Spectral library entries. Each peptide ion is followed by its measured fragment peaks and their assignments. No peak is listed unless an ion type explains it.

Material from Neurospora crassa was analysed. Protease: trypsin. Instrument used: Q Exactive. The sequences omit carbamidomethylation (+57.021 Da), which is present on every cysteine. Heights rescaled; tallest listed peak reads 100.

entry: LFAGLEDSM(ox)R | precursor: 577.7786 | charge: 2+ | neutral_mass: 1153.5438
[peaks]
120.081   100 immonium F; 233.165   59 a2; 830.398   59 y8-CH4SO; 175.119   49 y1; 104.053   46 immonium M;
759.363   30 y7-CH4SO; 261.159   26 b2; 345.188   18 y3-CH4SO; 589.258   14 y5-CH4SO; 102.055   14 immonium E;
653.253   13 y5; 823.360   12 y7; 409.186   10 y3; 242.150   9 AGL internal; 112.087   9 immonium R-NH3;
158.093   8 y1-NH3
$$$$
P(correct): 98%